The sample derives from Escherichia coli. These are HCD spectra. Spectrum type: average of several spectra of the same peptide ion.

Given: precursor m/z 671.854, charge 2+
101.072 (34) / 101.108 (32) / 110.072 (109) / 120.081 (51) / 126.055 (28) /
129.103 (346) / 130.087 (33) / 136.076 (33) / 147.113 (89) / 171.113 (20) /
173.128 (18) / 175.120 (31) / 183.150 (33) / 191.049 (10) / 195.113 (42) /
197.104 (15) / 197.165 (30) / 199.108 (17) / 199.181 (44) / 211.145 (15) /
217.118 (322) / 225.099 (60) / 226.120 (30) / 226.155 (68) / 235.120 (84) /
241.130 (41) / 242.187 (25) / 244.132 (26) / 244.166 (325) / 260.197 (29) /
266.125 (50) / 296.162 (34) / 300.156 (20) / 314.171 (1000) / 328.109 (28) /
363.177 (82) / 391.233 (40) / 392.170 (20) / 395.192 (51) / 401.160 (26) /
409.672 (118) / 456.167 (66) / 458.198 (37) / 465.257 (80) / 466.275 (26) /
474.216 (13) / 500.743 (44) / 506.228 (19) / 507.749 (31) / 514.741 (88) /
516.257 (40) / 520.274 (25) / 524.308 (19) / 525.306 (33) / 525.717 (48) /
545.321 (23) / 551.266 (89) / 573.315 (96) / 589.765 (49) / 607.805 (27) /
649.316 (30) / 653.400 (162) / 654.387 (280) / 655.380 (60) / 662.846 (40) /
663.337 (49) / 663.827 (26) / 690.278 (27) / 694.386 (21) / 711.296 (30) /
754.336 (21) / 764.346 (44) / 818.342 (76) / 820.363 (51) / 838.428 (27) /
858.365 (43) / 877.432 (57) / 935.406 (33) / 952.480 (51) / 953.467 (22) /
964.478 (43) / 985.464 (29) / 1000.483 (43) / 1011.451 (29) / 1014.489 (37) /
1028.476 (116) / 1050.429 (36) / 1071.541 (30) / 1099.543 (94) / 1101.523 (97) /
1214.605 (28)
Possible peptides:
- KISHLDEEFPK (confidence 99%)
Mods: none
Elemental formula: C61H95N15O19
Theoretical neutral mass: 1341.6929 Da
Intensity explained: 32%
Bond coverage: 10 of 10
Peak annotations: 101.11 = a1; 110.07 = H immonium; 120.08 = F immonium; 129.10 = y1-H2O; 130.09 = y1-NH3; 147.11 = y1; 226.16 = y2-H2O; 242.19 = b2; 244.17 = y2; 391.23 = y3; 466.28 = b4; 507.75 = y8++; 520.27 = y4; 551.27 = y9++; 607.81 = y10++; 649.32 = y5; 662.85 = p-H2O++; 663.34 = p-NH3++; 663.83 = p-NH3++ isotope; 694.39 = b6; 764.35 = y6; 877.43 = y7; 952.48 = b8; 1014.49 = y8; 1071.54 = a9; 1099.54 = b9; 1101.52 = y9; 1214.61 = y10